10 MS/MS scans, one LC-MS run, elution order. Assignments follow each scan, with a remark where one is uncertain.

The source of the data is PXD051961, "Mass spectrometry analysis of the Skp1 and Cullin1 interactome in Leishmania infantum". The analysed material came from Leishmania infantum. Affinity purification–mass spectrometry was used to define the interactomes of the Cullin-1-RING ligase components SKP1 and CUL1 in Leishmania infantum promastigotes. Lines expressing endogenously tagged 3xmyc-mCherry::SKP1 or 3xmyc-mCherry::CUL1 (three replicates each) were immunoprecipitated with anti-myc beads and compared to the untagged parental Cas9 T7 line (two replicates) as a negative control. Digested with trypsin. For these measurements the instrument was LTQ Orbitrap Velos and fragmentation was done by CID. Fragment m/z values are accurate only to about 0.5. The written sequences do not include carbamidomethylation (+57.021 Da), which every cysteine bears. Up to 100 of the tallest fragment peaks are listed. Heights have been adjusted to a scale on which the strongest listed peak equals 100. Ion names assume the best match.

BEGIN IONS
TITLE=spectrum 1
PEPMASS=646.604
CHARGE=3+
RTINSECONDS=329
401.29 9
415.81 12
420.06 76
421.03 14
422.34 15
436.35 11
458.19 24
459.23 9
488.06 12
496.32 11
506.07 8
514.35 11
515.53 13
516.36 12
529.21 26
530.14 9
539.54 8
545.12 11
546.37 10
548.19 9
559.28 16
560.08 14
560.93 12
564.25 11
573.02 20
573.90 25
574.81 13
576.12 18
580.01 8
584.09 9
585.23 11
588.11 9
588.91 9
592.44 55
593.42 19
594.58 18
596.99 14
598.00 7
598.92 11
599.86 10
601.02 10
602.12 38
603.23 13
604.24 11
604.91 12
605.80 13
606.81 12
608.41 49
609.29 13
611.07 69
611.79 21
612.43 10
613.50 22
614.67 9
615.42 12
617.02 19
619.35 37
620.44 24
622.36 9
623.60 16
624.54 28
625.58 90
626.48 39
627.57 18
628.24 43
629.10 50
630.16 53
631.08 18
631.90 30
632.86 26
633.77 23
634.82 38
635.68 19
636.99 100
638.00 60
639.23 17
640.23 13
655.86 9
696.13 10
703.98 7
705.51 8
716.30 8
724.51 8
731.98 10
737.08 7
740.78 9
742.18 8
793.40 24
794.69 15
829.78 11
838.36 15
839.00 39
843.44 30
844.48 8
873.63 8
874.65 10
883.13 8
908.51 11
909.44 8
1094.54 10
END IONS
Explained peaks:
m/z 630.16: y6
m/z 608.41: y16+++
m/z 529.21: y5
m/z 458.19: y4
m/z 793.40: y7
m/z 611.79: y11++
m/z 631.08: y6 13C
m/z 838.36: y15++
m/z 908.51: y8
m/z 1094.54: y10
m/z 740.78: b13++
m/z 530.14: y5 13C
m/z 459.23: y4 13C
m/z 401.29: y3
m/z 716.30: b6
m/z 909.44: y8 13C
m/z 705.51: b12++
m/z 737.08: y13++
Sequence: DM(ox)SDNHKGEDYTAGPER (near certain)
Source protein: 50S_ribosomal_protein_L17_-_putative (LINF_160006700, A0A6L0X5C7)
Protein positions: 169-185
Precursor neutral mass: 1936.790 Da

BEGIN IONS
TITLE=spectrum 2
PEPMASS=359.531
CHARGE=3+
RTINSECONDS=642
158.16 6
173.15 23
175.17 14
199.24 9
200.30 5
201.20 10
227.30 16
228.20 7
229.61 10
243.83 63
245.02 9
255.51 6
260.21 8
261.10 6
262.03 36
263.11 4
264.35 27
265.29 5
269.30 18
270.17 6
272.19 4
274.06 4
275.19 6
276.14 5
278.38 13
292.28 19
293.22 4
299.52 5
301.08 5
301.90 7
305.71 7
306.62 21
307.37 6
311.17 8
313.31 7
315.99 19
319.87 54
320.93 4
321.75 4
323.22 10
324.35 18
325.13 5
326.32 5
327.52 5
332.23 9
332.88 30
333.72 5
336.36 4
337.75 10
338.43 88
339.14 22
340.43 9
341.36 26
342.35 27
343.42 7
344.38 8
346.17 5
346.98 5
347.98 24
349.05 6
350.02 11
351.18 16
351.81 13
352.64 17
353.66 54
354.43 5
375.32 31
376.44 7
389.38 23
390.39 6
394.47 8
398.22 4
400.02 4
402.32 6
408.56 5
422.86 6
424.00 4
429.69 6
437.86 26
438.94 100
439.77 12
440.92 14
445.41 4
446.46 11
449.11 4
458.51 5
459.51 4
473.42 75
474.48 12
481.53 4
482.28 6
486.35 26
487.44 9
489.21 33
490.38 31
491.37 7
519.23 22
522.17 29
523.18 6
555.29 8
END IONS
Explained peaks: none
Sequence: no peptide assigned
Precursor neutral mass: 1075.571 Da

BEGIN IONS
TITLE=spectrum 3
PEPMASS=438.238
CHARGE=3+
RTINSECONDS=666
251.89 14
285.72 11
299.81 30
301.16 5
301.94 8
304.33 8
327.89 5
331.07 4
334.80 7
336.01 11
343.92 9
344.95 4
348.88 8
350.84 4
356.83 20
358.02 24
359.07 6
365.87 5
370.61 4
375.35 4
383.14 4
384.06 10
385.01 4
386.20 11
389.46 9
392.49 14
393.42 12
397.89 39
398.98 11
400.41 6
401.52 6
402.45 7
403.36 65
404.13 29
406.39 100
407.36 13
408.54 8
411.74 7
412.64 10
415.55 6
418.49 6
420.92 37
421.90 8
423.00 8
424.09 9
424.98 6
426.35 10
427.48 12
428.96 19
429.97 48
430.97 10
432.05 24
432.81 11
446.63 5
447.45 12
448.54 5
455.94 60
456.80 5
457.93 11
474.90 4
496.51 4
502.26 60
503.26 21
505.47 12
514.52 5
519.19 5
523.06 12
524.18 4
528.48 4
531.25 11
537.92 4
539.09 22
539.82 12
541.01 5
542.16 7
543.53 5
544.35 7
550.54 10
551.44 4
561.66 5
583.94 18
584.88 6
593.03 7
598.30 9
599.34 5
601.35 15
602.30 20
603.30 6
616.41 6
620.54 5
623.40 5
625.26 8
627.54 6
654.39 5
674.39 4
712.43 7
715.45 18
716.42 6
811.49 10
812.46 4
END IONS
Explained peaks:
m/z 406.39: b7++
m/z 403.36: y3
m/z 455.94: b8++
m/z 502.26: y4
m/z 299.81: b5++
m/z 503.26: y4 13C
m/z 356.83: b6++
m/z 715.45: y6
m/z 601.35: y5
m/z 505.47: b9++
m/z 811.49: b7
m/z 598.30: b5
m/z 423.00: y7++
m/z 304.33: y2
m/z 712.43: b6
m/z 716.42: y6 13C
m/z 599.34: b5 13C
m/z 812.46: b7 13C
Sequence: TRNPENVVVER (near certain)
Source protein: Alba_-_putative (LINF_340031800, A0A6L0XNY9)
Protein positions: 108-118
Precursor neutral mass: 1311.692 Da

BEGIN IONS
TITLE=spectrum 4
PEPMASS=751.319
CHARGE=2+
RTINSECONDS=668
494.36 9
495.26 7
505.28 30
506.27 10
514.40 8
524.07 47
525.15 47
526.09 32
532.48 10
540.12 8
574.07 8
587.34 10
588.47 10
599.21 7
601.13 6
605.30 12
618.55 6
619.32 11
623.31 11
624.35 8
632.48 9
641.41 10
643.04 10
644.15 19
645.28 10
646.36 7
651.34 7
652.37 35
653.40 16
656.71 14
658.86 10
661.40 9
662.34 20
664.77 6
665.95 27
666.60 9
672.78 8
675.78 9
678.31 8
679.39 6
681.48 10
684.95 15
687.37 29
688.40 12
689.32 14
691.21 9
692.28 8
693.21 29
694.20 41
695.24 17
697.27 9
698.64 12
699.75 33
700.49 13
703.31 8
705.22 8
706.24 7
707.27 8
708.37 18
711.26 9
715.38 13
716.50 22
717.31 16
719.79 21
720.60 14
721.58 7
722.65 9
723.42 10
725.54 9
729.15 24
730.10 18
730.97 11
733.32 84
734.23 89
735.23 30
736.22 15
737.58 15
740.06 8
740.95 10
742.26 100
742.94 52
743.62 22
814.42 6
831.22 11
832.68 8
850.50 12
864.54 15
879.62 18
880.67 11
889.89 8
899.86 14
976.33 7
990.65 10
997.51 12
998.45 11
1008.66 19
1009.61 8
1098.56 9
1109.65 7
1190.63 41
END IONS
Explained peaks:
m/z 742.26: parent-H2O++
m/z 733.32: b7-H2O
m/z 652.37: y5
m/z 505.28: y4
m/z 1008.66: y8
m/z 879.62: y7
m/z 653.40: y5 13C
m/z 997.51: b9
m/z 850.50: b8
m/z 605.30: b6-H2O
m/z 623.31: b6
m/z 880.67: y7 13C
m/z 506.27: y4 13C
m/z 494.36: b5
m/z 1098.56: b10
m/z 1009.61: y8 13C
m/z 1109.65: y9
Sequence: GDYGTEQVM(ox)TNDR (long shot)
Precursor neutral mass: 1500.623 Da

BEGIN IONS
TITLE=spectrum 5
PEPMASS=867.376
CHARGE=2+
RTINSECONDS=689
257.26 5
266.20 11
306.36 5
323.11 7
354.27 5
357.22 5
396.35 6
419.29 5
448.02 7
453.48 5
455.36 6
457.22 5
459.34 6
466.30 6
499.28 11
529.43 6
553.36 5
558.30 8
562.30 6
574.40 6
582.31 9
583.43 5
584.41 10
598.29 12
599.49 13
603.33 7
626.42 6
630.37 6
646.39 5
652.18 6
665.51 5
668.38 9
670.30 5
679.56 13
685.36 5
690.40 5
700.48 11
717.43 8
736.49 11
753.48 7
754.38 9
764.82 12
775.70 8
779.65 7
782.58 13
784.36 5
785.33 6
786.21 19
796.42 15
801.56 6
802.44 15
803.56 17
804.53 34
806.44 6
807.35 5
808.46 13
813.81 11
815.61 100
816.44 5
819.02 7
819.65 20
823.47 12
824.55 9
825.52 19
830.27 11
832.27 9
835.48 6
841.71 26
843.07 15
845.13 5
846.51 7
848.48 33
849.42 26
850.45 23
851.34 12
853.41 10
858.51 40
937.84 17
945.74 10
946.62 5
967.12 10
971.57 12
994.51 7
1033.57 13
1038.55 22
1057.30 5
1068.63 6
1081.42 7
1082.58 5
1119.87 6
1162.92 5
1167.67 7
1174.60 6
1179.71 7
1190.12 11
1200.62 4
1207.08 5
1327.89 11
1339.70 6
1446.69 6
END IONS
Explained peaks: none
Sequence: not identified
Precursor neutral mass: 1732.737 Da

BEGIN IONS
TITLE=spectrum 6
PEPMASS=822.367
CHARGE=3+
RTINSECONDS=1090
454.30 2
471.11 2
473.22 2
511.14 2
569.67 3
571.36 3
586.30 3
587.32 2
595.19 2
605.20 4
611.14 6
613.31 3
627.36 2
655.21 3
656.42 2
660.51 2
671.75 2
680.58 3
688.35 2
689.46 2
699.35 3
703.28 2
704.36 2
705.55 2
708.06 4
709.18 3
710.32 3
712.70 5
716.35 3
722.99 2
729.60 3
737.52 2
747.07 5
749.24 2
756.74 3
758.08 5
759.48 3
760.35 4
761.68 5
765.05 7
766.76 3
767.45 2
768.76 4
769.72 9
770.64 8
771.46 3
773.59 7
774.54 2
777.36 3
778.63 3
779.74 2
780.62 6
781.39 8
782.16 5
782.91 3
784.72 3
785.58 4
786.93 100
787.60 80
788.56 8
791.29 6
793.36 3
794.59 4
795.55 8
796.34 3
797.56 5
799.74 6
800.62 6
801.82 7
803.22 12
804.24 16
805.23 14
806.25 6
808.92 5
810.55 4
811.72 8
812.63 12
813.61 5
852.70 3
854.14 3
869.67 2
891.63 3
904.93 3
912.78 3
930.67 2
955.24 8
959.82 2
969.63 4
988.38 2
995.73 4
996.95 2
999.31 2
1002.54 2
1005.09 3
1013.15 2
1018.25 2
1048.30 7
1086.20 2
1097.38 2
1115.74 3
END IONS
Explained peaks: none
Sequence: unknown
Precursor neutral mass: 2464.079 Da

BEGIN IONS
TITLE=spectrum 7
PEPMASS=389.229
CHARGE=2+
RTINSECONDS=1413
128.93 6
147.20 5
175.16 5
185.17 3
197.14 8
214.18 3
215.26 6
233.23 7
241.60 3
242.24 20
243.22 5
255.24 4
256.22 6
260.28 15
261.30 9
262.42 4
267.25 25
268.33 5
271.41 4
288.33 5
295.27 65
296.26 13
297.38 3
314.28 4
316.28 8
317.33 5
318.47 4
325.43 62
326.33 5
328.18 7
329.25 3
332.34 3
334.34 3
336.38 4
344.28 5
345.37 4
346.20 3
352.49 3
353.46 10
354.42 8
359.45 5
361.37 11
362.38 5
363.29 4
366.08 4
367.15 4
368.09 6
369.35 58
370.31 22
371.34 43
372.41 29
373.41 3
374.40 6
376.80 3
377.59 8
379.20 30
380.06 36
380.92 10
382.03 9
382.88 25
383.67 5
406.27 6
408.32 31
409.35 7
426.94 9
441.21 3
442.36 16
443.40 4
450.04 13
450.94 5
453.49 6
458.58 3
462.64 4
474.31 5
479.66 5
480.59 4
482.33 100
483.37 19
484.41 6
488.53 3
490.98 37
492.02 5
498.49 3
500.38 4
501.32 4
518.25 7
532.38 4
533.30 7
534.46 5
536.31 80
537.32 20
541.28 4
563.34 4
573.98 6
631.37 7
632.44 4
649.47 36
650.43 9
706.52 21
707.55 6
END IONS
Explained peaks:
m/z 536.31: y4
m/z 325.43: y5++
m/z 371.34: y3-H2O or b4-H2O
m/z 649.47: y5
m/z 380.06: parent-H2O++
m/z 706.52: y6
m/z 537.32: y4 13C
m/z 242.24: b3
m/z 260.28: y2
m/z 650.43: y5 13C
m/z 707.55: y6 13C
m/z 147.20: y1
m/z 214.18: a3
Sequence: AGLFEIK (toss-up)
Precursor neutral mass: 776.443 Da

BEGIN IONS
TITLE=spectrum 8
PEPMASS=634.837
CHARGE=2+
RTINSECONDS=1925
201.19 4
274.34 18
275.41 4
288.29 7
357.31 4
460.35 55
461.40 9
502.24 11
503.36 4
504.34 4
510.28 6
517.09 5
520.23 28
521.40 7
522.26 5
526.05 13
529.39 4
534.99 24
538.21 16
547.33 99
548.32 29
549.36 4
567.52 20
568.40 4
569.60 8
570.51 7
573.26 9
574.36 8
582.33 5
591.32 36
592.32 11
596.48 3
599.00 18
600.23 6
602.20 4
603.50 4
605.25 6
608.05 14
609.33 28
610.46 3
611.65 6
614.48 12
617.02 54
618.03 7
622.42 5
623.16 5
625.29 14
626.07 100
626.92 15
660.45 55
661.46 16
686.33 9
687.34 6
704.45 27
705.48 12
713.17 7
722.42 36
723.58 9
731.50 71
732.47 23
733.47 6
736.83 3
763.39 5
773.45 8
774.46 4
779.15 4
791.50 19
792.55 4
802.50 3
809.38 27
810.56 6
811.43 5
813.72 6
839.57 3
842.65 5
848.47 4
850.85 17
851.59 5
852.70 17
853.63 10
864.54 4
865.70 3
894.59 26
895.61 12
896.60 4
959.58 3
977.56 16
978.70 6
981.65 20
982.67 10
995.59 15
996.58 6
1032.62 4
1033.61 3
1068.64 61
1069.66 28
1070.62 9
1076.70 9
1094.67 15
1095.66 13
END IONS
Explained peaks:
m/z 626.07: parent-H2O++
m/z 547.33: b5
m/z 731.50: b7
m/z 660.45: b6
m/z 460.35: b4
m/z 722.42: y6
m/z 548.32: b5 13C
m/z 609.33: y5
m/z 704.45: y6-H2O
m/z 809.38: y7
m/z 894.59: b8
m/z 732.47: b7 13C
m/z 791.50: y7-H2O
m/z 661.46: b6 13C
m/z 538.21: y4
m/z 1094.67: b10
m/z 1095.66: b10 13C
m/z 895.61: b8 13C
m/z 705.48: y6-H2O 13C
m/z 723.58: y6 13C
m/z 1076.70: b10-H2O
m/z 461.40: b4 13C
m/z 810.56: y7 13C
m/z 529.39: b5-H2O
m/z 610.46: y5 13C
Sequence: (pyro)-QGYKSLAYLSR (very likely)
Source protein: Hypothetical_protein_-_conserved (LINF_320042900, A0A6L0XMF3)
Protein positions: 277-287
Precursor neutral mass: 1267.659 Da

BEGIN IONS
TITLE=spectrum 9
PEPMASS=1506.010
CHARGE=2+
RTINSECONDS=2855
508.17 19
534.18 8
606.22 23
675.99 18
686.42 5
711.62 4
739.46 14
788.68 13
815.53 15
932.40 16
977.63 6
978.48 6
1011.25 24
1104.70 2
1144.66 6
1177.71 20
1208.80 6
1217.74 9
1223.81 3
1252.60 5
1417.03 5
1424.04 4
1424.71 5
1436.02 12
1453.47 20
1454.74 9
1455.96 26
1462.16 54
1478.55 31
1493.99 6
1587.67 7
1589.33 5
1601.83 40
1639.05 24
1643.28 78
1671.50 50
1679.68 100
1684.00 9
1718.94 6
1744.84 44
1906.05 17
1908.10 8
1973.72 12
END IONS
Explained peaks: none
Sequence: unknown
Precursor neutral mass: 3010.005 Da

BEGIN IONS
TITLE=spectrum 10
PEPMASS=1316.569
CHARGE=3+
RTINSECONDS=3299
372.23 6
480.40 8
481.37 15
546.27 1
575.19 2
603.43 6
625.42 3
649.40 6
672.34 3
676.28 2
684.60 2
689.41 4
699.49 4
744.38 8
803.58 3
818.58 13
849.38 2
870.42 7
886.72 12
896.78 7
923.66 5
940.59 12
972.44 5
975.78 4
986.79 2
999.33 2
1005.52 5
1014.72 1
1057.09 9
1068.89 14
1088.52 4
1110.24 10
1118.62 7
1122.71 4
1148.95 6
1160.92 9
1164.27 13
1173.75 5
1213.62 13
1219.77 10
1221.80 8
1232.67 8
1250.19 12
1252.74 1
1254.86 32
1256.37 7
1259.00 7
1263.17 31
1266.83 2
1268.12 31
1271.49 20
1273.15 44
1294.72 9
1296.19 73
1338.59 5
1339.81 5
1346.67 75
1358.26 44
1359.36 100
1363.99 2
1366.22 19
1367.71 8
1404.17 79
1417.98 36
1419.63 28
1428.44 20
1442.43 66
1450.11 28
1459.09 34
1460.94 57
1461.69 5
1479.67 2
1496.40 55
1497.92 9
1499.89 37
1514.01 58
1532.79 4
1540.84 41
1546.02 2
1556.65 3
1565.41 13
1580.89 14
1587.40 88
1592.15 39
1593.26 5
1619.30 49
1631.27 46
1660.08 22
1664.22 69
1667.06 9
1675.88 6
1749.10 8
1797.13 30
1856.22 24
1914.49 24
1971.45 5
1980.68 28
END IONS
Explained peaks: none
Sequence: no reliable match
Precursor neutral mass: 3946.685 Da